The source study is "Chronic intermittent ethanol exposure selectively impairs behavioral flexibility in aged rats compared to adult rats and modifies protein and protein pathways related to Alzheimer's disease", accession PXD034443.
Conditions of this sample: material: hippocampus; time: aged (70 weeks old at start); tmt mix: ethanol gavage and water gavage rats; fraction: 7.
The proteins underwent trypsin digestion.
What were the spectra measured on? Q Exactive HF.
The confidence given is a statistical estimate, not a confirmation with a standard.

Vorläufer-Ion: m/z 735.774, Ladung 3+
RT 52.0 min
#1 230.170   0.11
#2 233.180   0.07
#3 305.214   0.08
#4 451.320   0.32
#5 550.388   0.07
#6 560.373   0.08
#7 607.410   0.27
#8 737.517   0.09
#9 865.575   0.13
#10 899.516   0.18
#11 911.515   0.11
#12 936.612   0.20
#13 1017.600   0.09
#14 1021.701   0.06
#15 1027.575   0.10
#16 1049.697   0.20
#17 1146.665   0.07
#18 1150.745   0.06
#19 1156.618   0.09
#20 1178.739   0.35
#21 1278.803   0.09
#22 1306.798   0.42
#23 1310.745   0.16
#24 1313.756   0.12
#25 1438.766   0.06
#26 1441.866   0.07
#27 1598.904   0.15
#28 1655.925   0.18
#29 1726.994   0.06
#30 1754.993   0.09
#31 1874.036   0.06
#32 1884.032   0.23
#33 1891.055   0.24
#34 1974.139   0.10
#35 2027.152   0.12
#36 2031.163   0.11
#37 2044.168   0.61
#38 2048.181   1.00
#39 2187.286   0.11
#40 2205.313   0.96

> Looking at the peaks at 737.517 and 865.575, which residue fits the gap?
A residue mass of 128.059, that of glutamine (Q), matches the observed gap of 128.058.

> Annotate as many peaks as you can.
2205.31 -> precursor; 1306.80 -> b6; 1178.74 -> b5; 451.32 -> y1; 607.41 -> y3; 1049.70 -> b4; 936.61 -> b3; 899.52 -> y5; 1655.93 -> b9; 1598.90 -> b8; 865.58 -> b2; 1027.58 -> y6; 1156.62 -> y7; 1278.80 -> a6; 1754.99 -> b10; 737.52 -> b1; 305.21 -> intact tag; 550.39 -> y2; 1150.75 -> a5; 1726.99 -> a10; 1021.70 -> a4

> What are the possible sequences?
[TMTpro]-K[TMTpro]QALEQYEGVK[TMTpro]
ID confidence: confident

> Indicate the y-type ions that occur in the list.
y1, y2, y3, y5, y6 and y7.

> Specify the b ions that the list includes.
b1, b2, b3, b4, b5, b6, b8, b9 and b10.